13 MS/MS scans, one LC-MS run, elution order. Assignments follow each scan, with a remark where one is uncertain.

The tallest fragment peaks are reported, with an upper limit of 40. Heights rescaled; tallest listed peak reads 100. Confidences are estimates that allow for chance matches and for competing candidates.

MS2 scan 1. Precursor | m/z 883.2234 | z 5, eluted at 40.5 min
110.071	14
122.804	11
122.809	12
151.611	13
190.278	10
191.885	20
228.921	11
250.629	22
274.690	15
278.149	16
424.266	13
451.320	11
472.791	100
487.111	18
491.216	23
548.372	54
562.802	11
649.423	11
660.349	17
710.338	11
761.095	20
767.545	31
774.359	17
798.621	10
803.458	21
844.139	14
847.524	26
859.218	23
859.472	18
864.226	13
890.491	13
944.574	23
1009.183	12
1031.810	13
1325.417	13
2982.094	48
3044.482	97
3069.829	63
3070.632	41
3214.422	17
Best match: (tmtpro)-ALQADSPHSSSGM(ox)SEVHSPGEHSGQSQGPPT(ph)PPTTPK(tmtpro) [50%] or (tmtpro)-ALQADSPHSSSGM(ox)SEVHS(ph)PGEHSGQSQGPPTPPTTPK(tmtpro) [20%] or anything else [30%]
Fragment matches under the best match: {"110.07": "imm. H", "274.69": "y2^2+", "424.27": "y5^2+", "451.32": "y1", "472.79": "y6^2+", "548.37": "y2", "562.80": "b8^2+", "649.42": "y3", "660.35": "y9^2+", "710.34": "b18^3+", "803.46": "b5", "847.52": "y5", "890.49": "b6", "944.57": "y6", "1031.81": "b28^3+"}

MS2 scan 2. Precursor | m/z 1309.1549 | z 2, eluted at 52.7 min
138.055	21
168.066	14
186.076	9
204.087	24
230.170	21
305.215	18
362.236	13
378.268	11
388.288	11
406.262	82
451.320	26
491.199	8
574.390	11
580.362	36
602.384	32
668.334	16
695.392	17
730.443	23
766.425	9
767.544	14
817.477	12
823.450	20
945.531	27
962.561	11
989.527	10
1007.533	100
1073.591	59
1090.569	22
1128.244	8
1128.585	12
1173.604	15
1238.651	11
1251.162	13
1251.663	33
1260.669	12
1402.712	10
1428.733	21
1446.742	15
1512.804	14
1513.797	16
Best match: (tmtpro)-TPVQSQQPSATT(ph)PSGADEK(tmtpro) [95%]
Elemental formula: C95[13C]14H180N25[15N]4O42P; From protein: 26S proteasome non-ATPase regulatory subunit 2 (Psmd2, Q8VDM4)
Fragment matches: {"305.22": "tag ion", "378.27": "a1", "406.26": "b1", "451.32": "y1", "574.39": "a3", "580.36": "y2", "602.38": "b3", "668.33": "PVQSQQ internal", "695.39": "y3", "730.44": "b4", "766.43": "y4", "817.48": "b5", "823.45": "y5", "945.53": "b6", "989.53": "y7-H2O", "1007.53": "y7", "1073.59": "b7", "1090.57": "y8-H3PO4", "1446.74": "y12-H3PO4", "1512.80": "b12-H3PO4", "1513.80": "b12-H3PO4 isotope"}

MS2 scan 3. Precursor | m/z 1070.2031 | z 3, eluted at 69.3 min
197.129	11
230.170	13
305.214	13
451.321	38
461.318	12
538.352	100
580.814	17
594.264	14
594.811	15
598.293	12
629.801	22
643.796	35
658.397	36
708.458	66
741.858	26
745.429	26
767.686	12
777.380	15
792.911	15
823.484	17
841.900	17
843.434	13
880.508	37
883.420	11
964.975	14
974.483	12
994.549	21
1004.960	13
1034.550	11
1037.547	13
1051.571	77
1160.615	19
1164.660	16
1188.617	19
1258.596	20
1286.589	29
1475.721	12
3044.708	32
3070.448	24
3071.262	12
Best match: (tmtpro)-RQSS(ph)PSC(cam)VPVAETSSSIGNGDGISK(tmtpro) [55%] or (tmtpro)-RQS(ph)SPSC(cam)VPVAETSSSIGNGDGISK(tmtpro) [30%] or (tmtpro)-RQSSPS(ph)C(cam)VPVAETSSSIGNGDGISK(tmtpro) [10%]
From protein: Mitogen-activated protein kinase kinase kinase kinase 5 (Map4k5, Q8BPM2)
Fragment matches under the best match: {"197.13": "VP internal", "305.21": "tag ion", "451.32": "y1", "461.32": "b1", "538.35": "y2", "594.26": "b7^2+", "594.81": "b8-H3PO4^2+", "643.80": "b8^2+", "658.40": "b3-H2O", "708.46": "y4", "741.86": "b10^2+", "745.43": "b4-H3PO4", "777.38": "b11^2+", "792.91": "b12-H3PO4^2+", "823.48": "y5", "841.90": "b12^2+", "843.43": "b13-H3PO4^2+", "880.51": "y6", "883.42": "b13-H2O^2+", "994.55": "y7", "1034.55": "y8-NH3", "1037.55": "precursor-H3PO4^3+", "1051.57": "y8", "1164.66": "y9", "1188.62": "b8-H3PO4", "1258.60": "a8", "1286.59": "b8"}

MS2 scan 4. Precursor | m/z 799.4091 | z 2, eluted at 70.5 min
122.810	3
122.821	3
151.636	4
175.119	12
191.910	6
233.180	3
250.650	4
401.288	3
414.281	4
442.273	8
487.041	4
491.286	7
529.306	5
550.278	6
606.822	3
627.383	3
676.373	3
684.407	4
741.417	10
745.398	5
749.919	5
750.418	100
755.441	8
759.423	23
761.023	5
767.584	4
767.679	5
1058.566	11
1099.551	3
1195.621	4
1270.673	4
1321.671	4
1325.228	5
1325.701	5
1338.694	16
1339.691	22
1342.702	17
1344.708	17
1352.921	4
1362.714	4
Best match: (tmtpro)-HSFS(ph)AGPELLR [99%]
Elemental formula: C62[13C]7H110N17[15N]2O22P; From protein: Brefeldin A-inhibited guanine nucleotide-exchange protein 3 (Arfgef3, Q3UGY8)
Fragment matches: {"175.12": "y1", "401.29": "y3", "414.28": "a1", "442.27": "b1", "529.31": "b2", "550.28": "b8-H3PO4^2+", "606.82": "b9-H3PO4^2+", "627.38": "y5", "676.37": "b3", "684.41": "y6", "745.40": "b4-H3PO4", "750.42": "precursor-H3PO4^2+", "755.44": "y7", "1058.57": "y10-H3PO4", "1099.55": "b8-H3PO4"}

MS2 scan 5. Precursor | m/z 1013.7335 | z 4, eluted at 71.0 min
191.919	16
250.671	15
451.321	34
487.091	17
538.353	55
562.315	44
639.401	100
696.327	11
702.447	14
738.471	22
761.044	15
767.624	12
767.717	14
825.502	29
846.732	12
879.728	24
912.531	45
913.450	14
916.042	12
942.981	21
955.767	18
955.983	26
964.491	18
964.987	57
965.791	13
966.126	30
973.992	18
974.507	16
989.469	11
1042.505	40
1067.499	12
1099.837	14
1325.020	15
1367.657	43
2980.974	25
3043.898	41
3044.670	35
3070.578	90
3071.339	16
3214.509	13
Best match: (tmtpro)-QYSETEPHDT(ph)K(tmtpro)EENSGDVEEFSSVTSK(tmtpro) [55%] or (tmtpro)-QYSETEPHDTK(tmtpro)EENS(ph)GDVEEFSSVTSK(tmtpro) [30%]
From protein: Biorientation of chromosomes in cell division protein 1-like 1 (Bod1l, E9Q6J5)
Fragment matches under the best match: {"451.32": "y1", "538.35": "y2", "639.40": "y3", "696.33": "b9^2+", "738.47": "y4", "825.50": "y5", "912.53": "y6", "913.45": "b5", "1042.51": "b6", "1067.50": "b12^2+"}

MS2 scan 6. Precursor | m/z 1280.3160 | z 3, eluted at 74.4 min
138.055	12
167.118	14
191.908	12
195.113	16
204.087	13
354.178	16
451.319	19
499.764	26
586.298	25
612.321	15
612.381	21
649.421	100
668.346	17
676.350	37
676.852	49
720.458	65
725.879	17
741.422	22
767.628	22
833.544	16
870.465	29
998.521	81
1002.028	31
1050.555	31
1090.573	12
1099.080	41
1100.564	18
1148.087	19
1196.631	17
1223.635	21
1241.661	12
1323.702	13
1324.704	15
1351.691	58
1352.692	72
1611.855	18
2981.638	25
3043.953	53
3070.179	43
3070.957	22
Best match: (tmtpro)-GLHEEQPQQPPPPPPQS(ph)PEEGTTYIAPTK(tmtpro) [40%] or (tmtpro)-GLHEEQPQQPPPPPPQSPEEGTT(ph)YIAPTK(tmtpro) [20%] or (tmtpro)-GLHEEQPQQPPPPPPQSPEEGT(ph)TYIAPTK(tmtpro) [20%] or (tmtpro)-GLHEEQPQQPPPPPPQSPEEGTTY(ph)IAPTK(tmtpro) [5%]
From protein: Mineralocorticoid receptor (Nr3c2, Q8VII8)
Fragment matches under the best match: {"167.12": "PP-CO internal", "195.11": "PP internal", "354.18": "QPQ internal", "451.32": "y1", "499.76": "b6^2+", "612.32": "b8^2+", "612.38": "b3", "649.42": "y3", "676.35": "b9^2+", "676.85": "b9^2+ isotope", "720.46": "y4", "741.42": "b4", "833.54": "y5", "870.47": "b5", "998.52": "b6", "1223.64": "b8", "1323.70": "y22-H3PO4^2+", "1351.69": "b9", "1352.69": "b9 isotope"}

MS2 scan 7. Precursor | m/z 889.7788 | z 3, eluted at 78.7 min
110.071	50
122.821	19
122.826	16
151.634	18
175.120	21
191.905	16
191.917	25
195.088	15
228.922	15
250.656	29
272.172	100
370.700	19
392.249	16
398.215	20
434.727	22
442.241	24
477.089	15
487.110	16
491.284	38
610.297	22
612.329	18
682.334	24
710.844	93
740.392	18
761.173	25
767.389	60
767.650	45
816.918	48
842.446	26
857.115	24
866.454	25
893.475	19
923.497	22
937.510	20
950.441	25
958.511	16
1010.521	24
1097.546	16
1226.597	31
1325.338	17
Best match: (tmtpro)-SGYQQAASEHGLVVIAPDTS(ph)PR [95%] or (tmtpro)-SGYQQAASEHGLVVIAPDT(ph)SPR [5%]
Elemental formula: C106[13C]7H181N30[15N]2O40P; From protein: S-formylglutathione hydrolase (Esd, Q9R0P3)
Fragment matches under the best match: {"110.07": "imm. H", "175.12": "y1", "195.09": "HG internal", "272.17": "y2", "392.25": "b1", "442.24": "y4-H3PO4", "612.33": "b3", "682.33": "b10^2+", "710.84": "b11^2+", "740.39": "b4", "767.39": "b12^2+", "816.92": "b13^2+", "857.12": "precursor-H3PO4^3+", "866.45": "b14^2+", "937.51": "y9-H3PO4", "958.51": "b16^2+", "1010.52": "b7", "1097.55": "b8", "1226.60": "b9"}

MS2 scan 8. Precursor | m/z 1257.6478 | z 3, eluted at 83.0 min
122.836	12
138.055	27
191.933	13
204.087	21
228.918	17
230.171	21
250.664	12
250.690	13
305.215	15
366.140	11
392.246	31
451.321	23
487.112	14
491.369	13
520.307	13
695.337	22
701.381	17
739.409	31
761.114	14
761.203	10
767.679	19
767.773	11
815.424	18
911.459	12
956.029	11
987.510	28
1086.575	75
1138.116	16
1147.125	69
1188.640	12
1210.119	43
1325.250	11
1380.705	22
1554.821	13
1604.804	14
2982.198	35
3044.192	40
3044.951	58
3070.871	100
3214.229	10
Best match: (tmtpro)-SPPDQSAVPNT(ph)PPSTPVK(tmtpro)LEEGDGC(cam)AK(tmtpro) [80%] or (tmtpro)-SPPDQSAVPNTPPST(ph)PVK(tmtpro)LEEGDGC(cam)AK(tmtpro) [5%] or anything else [15%]
From protein: Alpha-adducin (Add1, F8WHZ9)
Fragment matches under the best match: {"305.22": "tag ion", "392.25": "b1", "451.32": "y1", "701.38": "b4", "739.41": "y4", "911.46": "y6", "956.03": "y12^2+", "987.51": "b7", "1086.58": "b8", "1138.12": "y16-H2O^2+", "1147.13": "y16^2+", "1188.64": "y17-H3PO4^2+", "1380.71": "b11-H3PO4"}

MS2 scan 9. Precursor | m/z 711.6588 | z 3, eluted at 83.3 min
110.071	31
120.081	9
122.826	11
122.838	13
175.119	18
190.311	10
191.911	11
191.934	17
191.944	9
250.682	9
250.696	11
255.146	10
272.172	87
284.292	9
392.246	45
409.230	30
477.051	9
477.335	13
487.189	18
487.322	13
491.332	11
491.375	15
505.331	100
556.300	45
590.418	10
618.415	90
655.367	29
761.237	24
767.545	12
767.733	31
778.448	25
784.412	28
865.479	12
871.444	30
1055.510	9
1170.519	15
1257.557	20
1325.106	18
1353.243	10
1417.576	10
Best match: (tmtpro)-SILC(cam)SDS(ph)DSEVFHPR [95%]
Elemental formula: C81[13C]7H139N22[15N]2O33PS
Fragment matches: {"110.07": "imm. H", "120.08": "imm. F", "175.12": "y1", "255.15": "y2-NH3", "272.17": "y2", "392.25": "b1", "409.23": "y3", "477.34": "a2", "487.32": "b2-H2O", "505.33": "b2", "556.30": "y4", "590.42": "a3", "618.42": "b3", "655.37": "y5", "778.45": "b4", "784.41": "y6", "865.48": "b5", "871.44": "y7", "1170.52": "y10-H3PO4", "1257.56": "y11-H3PO4", "1417.58": "y12-H3PO4"}

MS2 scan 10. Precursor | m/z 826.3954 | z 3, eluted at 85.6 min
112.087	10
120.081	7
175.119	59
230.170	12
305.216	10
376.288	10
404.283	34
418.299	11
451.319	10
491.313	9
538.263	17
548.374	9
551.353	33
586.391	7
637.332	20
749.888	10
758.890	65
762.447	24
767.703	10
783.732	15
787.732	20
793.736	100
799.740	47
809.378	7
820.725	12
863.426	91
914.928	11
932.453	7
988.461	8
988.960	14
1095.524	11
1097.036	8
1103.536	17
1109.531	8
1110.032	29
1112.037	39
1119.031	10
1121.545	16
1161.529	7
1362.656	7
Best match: (tmtpro)-VFPNPESERSS(ph)PEVSFER [85%] or anything else [15%]
Elemental formula: C99[13C]7H163N26[15N]2O38P; From protein: Zinc finger protein ZFPM2 (Zfpm2, Q8CCH7)
Fragment matches: {"112.09": "imm. R-NH3", "120.08": "imm. F", "175.12": "y1", "305.22": "tag ion", "376.29": "a1", "404.28": "b1", "538.26": "y4", "551.35": "b2", "637.33": "y5", "758.89": "b11-H3PO4^2+", "762.45": "b4", "793.74": "precursor-H3PO4^3+", "809.38": "y14-H3PO4^2+", "820.73": "precursor-NH3^3+", "863.43": "y7", "914.93": "y16-H3PO4^2+", "932.45": "y8-H3PO4", "988.46": "y17-H3PO4^2+", "988.96": "y17-H3PO4^2+ isotope"}

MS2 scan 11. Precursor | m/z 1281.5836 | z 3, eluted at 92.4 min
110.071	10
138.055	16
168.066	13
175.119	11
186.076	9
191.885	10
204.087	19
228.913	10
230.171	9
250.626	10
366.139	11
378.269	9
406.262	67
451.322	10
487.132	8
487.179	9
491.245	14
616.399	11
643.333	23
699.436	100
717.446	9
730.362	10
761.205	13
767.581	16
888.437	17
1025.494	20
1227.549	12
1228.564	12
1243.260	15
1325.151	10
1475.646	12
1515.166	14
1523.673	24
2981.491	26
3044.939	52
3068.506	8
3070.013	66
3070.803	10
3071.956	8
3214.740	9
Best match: (tmtpro)-TPLT(ph)PPPASGTSSNTDVC(cam)SVFDSDHSASPFHSR [35%] or (tmtpro)-TPLTPPPAS(ph)GTSSNTDVC(cam)SVFDSDHSASPFHSR [15%] or (tmtpro)-TPLTPPPASGTS(ph)SNTDVC(cam)SVFDSDHSASPFHSR [10%] or (tmtpro)-TPLTPPPASGTSS(ph)NTDVC(cam)SVFDSDHSASPFHSR [10%] or anything else [30%]
Fragment matches under the best match: {"110.07": "imm. H", "175.12": "y1", "378.27": "a1", "406.26": "b1", "616.40": "b3", "643.33": "y5", "699.44": "b4-H3PO4", "730.36": "y6", "888.44": "y8", "1025.49": "y9", "1227.55": "y11", "1515.17": "y29-NH3^2+", "1523.67": "y29^2+"}

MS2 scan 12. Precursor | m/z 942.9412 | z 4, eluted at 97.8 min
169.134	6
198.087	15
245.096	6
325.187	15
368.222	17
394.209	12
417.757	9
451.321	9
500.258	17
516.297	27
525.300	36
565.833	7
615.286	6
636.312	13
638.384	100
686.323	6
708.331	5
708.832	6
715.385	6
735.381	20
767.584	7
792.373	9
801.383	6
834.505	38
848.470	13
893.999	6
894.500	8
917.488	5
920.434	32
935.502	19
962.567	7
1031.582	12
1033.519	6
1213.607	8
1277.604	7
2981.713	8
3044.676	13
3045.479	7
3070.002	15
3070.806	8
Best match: (tmtpro)-GYLPVQS(ph)VLESDC(cam)SETPASSPM(ox)LPHADTHSR [70%] or (tmtpro)-GYLPVQSVLESDC(cam)SETPASS(ph)PM(ox)LPHADTHSR [15%] or anything else [15%]
From protein: Dystrophin-related protein 2 (Drp2, Q05AA6)
Fragment matches under the best match: {"245.10": "PM(ox) internal", "325.19": "PVQ internal", "500.26": "y4", "525.30": "b2", "615.29": "y5", "638.38": "b3", "686.32": "y6", "801.38": "y15-H2O^2+", "834.51": "b5", "920.43": "y8", "962.57": "b6", "1031.58": "b7-H3PO4", "1033.52": "y9", "1213.61": "y11-CH4SO", "1277.60": "y11"}

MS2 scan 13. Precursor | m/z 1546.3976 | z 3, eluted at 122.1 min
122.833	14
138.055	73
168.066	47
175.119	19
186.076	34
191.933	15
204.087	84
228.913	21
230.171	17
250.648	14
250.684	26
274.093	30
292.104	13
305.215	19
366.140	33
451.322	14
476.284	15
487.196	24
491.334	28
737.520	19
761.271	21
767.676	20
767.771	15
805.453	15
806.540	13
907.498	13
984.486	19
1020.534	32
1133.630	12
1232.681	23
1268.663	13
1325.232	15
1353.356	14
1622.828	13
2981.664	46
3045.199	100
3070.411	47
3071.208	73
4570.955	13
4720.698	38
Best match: (tmtpro)-K(tmtpro)S(ph)M(ox)SEDAGPQESNPSADDFTSESTSDVLNTSLETVTR [50%] or (tmtpro)-K(tmtpro)SM(ox)SEDAGPQES(ph)NPSADDFTSESTSDVLNTSLETVTR [20%] or (tmtpro)-K(tmtpro)SM(ox)S(ph)EDAGPQESNPSADDFTSESTSDVLNTSLETVTR [15%] or anything else [15%]
From protein: Late secretory pathway protein AVL9 homolog (Avl9, Q80U56)
Fragment matches under the best match: {"175.12": "y1", "305.22": "tag ion", "476.28": "y4", "737.52": "b1", "805.45": "y7", "806.54": "b2-H3PO4", "984.49": "b13-H3PO4^2+", "1020.53": "y9", "1133.63": "y10", "1232.68": "y11", "1622.83": "y15"}

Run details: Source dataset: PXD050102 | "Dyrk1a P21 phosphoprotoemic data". Taxonomy: Mus musculus. Sample details: material: whole brain; time: postnatal day 21; extract: phosphopeptide immunoaffinity enrichment. Digestion enzyme: trypsin. Spectra were acquired by HCD fragmentation; the instrument was Orbitrap Fusion.